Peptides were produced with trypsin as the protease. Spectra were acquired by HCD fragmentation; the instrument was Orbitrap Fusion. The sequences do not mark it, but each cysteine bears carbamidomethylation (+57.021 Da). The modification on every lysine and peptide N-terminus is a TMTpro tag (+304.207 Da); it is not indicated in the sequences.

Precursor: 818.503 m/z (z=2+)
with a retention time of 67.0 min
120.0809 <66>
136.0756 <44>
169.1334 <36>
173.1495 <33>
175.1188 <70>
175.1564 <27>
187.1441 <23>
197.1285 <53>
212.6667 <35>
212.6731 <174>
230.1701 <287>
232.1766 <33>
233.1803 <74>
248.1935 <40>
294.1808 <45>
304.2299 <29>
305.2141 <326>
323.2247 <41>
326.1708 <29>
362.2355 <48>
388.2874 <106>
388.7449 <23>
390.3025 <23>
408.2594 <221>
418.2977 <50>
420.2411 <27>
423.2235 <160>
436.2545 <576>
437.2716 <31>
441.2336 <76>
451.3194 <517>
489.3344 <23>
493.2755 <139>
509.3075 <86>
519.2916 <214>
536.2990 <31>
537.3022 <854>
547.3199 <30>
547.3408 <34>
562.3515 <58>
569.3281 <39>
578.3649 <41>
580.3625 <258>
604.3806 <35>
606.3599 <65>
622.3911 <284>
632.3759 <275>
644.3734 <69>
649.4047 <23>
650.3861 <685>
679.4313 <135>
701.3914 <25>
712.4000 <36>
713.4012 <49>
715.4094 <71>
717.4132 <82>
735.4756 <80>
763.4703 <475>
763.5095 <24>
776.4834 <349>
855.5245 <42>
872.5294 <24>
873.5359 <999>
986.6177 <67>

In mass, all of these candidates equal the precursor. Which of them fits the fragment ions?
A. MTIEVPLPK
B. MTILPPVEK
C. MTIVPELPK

(B)

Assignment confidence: confident, 99%
Assigned peaks: internal PV-CO (169.13); internal PV (197.13); internal PPV (294.18); cleaved tag (305.21); internal PVE (326.17); y4 2+ (388.74); a1 (408.26); internal PPVE (423.22); b1 (436.25); y5 2+ (437.27); y1 (451.32); a2 (509.31); b2-H2O (519.29); b2 (537.30); y2-H2O (562.35); y2 (580.36); a3 (622.39); b3-H2O (632.38); b3 (650.39); y3 (679.43); a4 (735.48); b4 (763.47); y4 (776.48); y5-H2O (855.52); y5 (873.54); y6 (986.62)